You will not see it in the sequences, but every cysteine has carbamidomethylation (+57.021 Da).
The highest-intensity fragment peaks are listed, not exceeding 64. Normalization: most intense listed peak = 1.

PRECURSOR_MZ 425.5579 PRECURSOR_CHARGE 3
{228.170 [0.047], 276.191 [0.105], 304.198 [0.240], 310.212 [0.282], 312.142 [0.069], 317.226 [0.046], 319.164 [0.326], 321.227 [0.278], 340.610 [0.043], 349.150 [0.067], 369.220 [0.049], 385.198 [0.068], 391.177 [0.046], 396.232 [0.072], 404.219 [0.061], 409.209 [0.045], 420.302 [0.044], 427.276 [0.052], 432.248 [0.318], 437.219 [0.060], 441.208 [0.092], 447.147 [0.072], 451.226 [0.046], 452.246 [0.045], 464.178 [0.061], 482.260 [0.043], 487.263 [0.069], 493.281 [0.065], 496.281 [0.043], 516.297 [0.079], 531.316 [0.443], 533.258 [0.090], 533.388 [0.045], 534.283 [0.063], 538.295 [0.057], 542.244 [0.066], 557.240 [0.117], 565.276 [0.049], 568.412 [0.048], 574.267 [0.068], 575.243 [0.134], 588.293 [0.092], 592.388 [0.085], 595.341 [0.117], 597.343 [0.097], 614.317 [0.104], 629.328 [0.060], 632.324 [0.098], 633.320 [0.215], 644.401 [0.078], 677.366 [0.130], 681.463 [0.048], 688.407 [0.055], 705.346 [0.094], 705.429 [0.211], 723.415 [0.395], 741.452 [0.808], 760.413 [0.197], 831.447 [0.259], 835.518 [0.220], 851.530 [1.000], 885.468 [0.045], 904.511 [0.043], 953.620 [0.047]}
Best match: VDSAAAKVEDAAK
How sure: 90%
Chemical formula: C53H91N15O21 | Error: +0.4 ppm | Matched intensity: 12% | Bonds covered: 7 of 12 | Observed mass: 1273.652 Da | Order taken from the database: D2-S3, D10-K13
Labelled peaks: 404.219 -> y4; 533.258 -> y5; 632.324 -> y6; 760.413 -> y7; 831.447 -> y8; 487.263 -> y10^2; 588.293 -> y12^2; 614.317 -> y6-H2O; 885.468 -> y9-NH3

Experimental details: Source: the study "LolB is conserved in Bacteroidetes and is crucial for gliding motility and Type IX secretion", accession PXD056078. The origin of the sample is Flavobacterium johnsoniae. Digestion was done with trypsin. Source instrument: timsTOF Pro.